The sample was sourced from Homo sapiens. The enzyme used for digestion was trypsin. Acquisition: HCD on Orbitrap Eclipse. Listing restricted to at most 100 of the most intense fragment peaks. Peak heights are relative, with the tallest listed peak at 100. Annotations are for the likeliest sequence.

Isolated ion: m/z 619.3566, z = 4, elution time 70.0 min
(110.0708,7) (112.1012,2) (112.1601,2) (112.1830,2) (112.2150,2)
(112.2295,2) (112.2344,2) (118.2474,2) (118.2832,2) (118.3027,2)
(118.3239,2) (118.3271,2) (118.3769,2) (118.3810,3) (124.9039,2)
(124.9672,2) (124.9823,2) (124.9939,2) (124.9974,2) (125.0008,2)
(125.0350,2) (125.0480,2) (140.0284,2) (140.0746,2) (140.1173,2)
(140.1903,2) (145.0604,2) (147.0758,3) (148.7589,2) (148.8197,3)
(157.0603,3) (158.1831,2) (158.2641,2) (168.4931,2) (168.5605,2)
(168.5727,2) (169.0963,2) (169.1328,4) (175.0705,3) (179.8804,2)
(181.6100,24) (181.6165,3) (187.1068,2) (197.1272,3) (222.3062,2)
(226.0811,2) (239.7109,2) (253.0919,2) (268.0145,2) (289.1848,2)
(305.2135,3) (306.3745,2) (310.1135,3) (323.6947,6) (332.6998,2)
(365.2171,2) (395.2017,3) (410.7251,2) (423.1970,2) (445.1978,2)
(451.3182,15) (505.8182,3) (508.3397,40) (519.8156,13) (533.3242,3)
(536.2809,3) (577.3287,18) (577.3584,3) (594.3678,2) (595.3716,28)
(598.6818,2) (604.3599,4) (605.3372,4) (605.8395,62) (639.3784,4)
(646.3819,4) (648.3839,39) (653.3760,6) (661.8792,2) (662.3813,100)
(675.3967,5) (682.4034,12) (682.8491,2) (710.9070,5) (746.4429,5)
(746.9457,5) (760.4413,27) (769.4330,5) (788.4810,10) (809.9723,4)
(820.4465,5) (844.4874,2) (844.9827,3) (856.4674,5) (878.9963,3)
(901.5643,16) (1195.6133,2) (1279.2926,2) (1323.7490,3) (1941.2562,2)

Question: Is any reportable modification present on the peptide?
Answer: Yes, it is modified: a TMTpro tag on the N-terminus and a TMTpro tag on K19.

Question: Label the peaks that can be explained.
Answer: y1+ = 451.3182; y2+ = 508.3397; y3+ = 595.3716; y4+ = 682.4034; y5+ = 769.4330; y6+ = 856.4674; b2+ = 533.3242; b3+ = 604.3599; b4+ = 675.3967; b5+ = 788.4810; b6+ = 901.5643; b7++ = 519.8156; b8++ = 577.3287; b9++ = 605.8395; b10+ = 1323.7490; b10++ = 662.3813; b11++ = 710.9070; b12++ = 760.4413; b13++ = 809.9723; y3-H2O+ = 577.3584; y3-H2O++ = 289.1848; y4-H2O++ = 332.6998; b10-H2O++ = 653.3760; b14-H2O++ = 844.4874; internal-SG = 145.0604; internal-SS-CO = 147.0758; internal-SS-H2O = 157.0603; internal-VS-H2O = 169.0963; internal-PV-CO = 169.1328; internal-SS = 175.0705; internal-VS = 187.1068; internal-PV = 197.1272; internal-HD = 253.0919; internal-HDG = 310.1135; internal-LHDG = 423.1970; Imm-H = 110.0708; whole tag = 305.2135; b14-H2O++ iso1 = 844.9827

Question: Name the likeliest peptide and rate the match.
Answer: (tmtpro)-DLAALLHDGIPVVSSSSGK(tmtpro)
P(correct): 99%
Alternatives: -